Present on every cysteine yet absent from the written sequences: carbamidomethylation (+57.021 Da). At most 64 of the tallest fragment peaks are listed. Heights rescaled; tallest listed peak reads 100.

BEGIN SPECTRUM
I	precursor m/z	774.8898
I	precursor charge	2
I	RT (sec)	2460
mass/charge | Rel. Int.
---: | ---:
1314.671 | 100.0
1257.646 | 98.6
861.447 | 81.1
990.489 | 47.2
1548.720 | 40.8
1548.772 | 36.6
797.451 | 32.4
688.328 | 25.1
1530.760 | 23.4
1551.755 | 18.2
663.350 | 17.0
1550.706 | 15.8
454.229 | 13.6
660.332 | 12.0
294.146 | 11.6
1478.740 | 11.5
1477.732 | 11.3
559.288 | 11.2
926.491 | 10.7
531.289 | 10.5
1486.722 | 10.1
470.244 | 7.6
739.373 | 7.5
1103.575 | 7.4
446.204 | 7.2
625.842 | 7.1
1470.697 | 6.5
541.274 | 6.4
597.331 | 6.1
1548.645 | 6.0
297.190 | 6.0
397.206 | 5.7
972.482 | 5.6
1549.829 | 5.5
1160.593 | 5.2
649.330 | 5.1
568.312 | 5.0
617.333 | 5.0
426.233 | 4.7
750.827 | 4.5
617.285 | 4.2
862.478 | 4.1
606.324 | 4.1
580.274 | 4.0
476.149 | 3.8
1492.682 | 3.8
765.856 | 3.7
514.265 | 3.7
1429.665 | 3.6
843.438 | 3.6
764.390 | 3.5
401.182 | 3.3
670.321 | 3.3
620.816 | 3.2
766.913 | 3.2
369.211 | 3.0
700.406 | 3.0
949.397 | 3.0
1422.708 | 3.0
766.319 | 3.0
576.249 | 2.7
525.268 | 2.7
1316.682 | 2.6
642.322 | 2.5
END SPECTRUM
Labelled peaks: 294.15 (y2), 397.21 (int PGIE), 446.20 (b5), 531.29 (a6), 541.27 (b6-H2O), 559.29 (b6), 606.32 (y5), 620.82 (y12-NH3++), 649.33 (y13-NH3++), 660.33 (a7), 663.35 (y6), 670.32 (b7-H2O), 688.33 (b7), 739.37 (y14++), 764.39 (y7), 797.45 (y8-CH4SO), 843.44 (y8-H2O), 861.45 (y8), 926.49 (y9-CH4SO), 972.48 (y9-H2O), 990.49 (y9), 1103.58 (y10), 1160.59 (y11), 1257.65 (y12), 1314.67 (y13), 1477.73 (y14), 1478.74 (y14 iso1), 1548.77 (p)
Peptide: AYGPGIEPTGNVVM[Oxidation]K (0.99)
Calculated monoisotopic mass: 1547.7654 Da | Precursor error: -0.2 ppm | Matched intensity: 70% | Bonds covered: 11 of 14

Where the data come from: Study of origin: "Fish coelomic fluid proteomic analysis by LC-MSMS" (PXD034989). Cleaved with trypsin. Mass spectrometer used: timsTOF Pro.